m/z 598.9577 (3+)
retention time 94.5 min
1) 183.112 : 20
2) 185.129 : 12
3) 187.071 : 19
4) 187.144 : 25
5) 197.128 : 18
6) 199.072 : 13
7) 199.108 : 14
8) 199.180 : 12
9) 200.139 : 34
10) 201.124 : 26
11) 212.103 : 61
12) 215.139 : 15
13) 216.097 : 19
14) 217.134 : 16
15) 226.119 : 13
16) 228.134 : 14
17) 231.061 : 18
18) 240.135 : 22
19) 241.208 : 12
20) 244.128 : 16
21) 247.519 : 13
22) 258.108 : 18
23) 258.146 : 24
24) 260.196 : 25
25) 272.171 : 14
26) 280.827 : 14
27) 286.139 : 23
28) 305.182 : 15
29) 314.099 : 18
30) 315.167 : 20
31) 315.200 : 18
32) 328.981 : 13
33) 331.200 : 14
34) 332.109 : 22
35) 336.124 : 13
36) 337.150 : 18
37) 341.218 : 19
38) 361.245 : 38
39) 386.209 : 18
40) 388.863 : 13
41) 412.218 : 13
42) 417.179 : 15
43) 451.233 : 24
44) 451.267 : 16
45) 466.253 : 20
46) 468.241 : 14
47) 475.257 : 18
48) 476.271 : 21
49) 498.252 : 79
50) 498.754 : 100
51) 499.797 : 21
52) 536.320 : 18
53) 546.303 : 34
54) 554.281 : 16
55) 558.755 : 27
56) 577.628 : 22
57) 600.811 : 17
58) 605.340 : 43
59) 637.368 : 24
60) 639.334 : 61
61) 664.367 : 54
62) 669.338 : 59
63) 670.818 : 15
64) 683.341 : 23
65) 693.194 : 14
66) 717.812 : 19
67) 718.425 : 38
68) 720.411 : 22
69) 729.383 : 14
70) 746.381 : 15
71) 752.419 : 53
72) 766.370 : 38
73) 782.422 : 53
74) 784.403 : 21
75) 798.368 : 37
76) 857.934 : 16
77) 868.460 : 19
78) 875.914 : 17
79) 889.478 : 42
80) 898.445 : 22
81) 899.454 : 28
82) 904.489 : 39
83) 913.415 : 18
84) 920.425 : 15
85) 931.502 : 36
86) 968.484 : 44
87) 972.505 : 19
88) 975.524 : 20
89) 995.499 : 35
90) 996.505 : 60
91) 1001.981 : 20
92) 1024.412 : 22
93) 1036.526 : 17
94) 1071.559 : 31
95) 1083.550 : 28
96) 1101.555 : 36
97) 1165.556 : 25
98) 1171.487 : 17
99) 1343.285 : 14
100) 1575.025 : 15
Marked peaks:
  260.196 y2+ +IK
  361.245 y3+ +T
  476.271 y4+ +D
  639.334 y5+ +Y
  752.419 y6+ +I
  889.478 y7+ +H
  1165.556 y9+ +EM(+15.99)
  683.341 y11++ +TV
  798.368 y13++ +DD
  200.139 b2+ +AK
  315.167 b3+ +D
  717.812 b12++
  1101.555 y9-CH4SO+
  766.370 y13-CH4SO++
  183.112 b2-NH3+
  577.628 p-CH4SO+++
Proposed peptide: AKDDTVEM(+15.99)HIYDTIK 99%
PTMs: oxidation on M8
Molecular formula: C77H123N19O28S
Monoisotopic mass: 1793.8506 Da
Precursor error: +0.4 ppm
Explained intensity: 21%
Source protein: succinate dehydrogenase (CT2042, Q8KAV9)
Residues: 59-73
Species: Chlorobaculum tepidum
Neutral mass: 1793.851 Da
Stretches of unproven order: A1-K2, T5-V6, E7-M8, I14-K15
Further peaks fit a co-eluting peptide: ISGAGFPVYTGK, charge 2, m/z 598.82; its peaks: b2+ 201.124, b3+ 258.146, y3+ 305.182, y6+ 664.367, y8+ 868.460, y11+ 1083.550

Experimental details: The origin of the sample is Chlorobaculum tepidum TLS. Recorded for this sample: material: whole cell lysate; time: 20 hours post incubation. The peptides result from digestion with trypsin. Spectra were acquired by HCD fragmentation.